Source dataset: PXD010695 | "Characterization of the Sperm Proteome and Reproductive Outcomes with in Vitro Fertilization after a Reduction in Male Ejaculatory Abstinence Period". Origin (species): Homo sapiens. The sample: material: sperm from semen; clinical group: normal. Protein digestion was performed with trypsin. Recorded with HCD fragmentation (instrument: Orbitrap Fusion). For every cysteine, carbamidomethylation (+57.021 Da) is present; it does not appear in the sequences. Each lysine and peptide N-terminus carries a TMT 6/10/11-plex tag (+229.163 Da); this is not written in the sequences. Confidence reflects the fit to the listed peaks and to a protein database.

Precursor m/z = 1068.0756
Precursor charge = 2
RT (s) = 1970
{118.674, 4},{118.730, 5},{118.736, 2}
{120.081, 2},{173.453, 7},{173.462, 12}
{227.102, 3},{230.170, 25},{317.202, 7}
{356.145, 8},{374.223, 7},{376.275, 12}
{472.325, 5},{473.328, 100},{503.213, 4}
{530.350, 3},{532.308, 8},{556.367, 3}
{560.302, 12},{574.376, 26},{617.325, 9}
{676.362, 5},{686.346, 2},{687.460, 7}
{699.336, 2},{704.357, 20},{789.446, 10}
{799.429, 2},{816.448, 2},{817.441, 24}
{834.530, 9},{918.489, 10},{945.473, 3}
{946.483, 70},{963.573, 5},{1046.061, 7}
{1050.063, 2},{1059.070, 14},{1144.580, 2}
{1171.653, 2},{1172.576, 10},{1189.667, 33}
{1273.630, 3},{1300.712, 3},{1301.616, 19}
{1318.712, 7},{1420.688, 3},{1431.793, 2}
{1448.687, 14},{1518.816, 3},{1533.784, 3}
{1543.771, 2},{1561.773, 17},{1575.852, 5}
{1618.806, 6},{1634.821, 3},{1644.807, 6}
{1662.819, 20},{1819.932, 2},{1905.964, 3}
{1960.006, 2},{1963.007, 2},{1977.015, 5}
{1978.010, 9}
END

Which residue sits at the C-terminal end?
Lysine, symbol K.

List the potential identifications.
SGWGSIEPEEFLTPK
Confidence: 99%
Competing matches: none

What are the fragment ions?
120.081 [imm(F)], 227.102 [int(EP)], 230.170 [whole tag], 317.202 [b1], 356.145 [int(EPE)], 374.223 [b2], 376.275 [y1], 473.328 [y2], 503.213 [int(PEEF)], 532.308 [a3], 556.367 [y3-H2O], 560.302 [b3], 574.376 [y3], 617.325 [b4], 676.362 [a5], 686.346 [b5-H2O], 687.460 [y4], 704.357 [b5], 789.446 [a6], 799.429 [b6-H2O], 817.441 [b6], 834.530 [y5], 918.489 [a7], 946.483 [b7], 963.573 [y6], 1059.070 [precursor-H2O++], 1144.580 [a9], 1171.653 [y8-H2O], 1172.576 [b9], 1189.667 [y8], 1273.630 [a10], 1301.616 [b10], 1318.712 [y9], 1420.688 [a11], 1431.793 [y10], 1448.687 [b11], 1518.816 [y11], 1533.784 [a12], 1543.771 [b12-H2O], 1561.773 [b12], 1575.852 [y12], 1634.821 [a13], 1644.807 [b13-H2O], 1662.819 [b13]

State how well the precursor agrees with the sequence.
We calculate m/z 1068.0749, so the error is +0.7 ppm.

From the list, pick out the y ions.
y1, y2, y3, y4, y5, y6, y8, y9, y10, y11 and y12.

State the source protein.
Prostate-specific antigen (KLK3, P07288), residues 155 to 169.

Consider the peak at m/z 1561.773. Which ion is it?
The ion observed at m/z 1561.773 is b12. It represents the first 12 residues (SGWGSIEPEEFL), charge 1+.